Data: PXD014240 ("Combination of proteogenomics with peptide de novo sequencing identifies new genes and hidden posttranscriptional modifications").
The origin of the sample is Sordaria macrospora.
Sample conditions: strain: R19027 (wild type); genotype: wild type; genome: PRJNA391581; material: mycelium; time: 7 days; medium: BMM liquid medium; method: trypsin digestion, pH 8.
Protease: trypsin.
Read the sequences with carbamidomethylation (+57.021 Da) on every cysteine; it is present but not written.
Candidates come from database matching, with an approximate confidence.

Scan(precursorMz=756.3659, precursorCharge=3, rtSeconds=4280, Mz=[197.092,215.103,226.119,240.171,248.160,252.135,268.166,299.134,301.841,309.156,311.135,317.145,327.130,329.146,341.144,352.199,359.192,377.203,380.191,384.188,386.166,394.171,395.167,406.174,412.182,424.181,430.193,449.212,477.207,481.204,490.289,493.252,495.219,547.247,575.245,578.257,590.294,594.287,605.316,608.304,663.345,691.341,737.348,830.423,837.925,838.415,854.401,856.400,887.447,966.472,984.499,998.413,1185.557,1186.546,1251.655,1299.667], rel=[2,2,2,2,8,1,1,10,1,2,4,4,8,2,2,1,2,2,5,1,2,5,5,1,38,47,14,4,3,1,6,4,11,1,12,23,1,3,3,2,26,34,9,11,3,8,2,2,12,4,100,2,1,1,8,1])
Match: [Acetyl]-ATNTYPPGGDPGIPGPQDIETK
Est. probability: 0.99
Formula: C99H151N25O36
Calculated mass: 2266.0754 Da
Share of listed intensity explained: 69%
Backbone bonds with an ion: 12 of 21
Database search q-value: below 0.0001
Taxon: Sordaria macrospora
Precursor neutral mass: 2266.076 Da
Order not shown by the fragments: A1-T2, P6-D10, P11-I13, P16-Q17, T21-K22
Interpreted peaks:
mz,ion
984.499,y9
424.181,internal PPGGD
412.182,b4-H2O
430.193,b4
887.447,y8
575.245,b5-H2O
830.423,y7
495.219,internal PGPQD
299.134,internal TNT-H2O
1251.655,y12
248.160,y2
327.130,internal PGGD
490.289,y4
380.191,internal PGPQ
311.135,b3-H2O
317.145,internal TNT
837.925,y17^2
605.316,y5
329.146,b3
359.192,y3-H2O
309.156,internal PPGG
377.203,y3
608.304,internal PGPQDI
341.144,internal PQD
215.103,b2
197.092,b2-H2O
226.119,internal PQ
998.413,b10-H2O
252.135,internal PPG
481.204,internal PGGDPG
268.166,internal PGI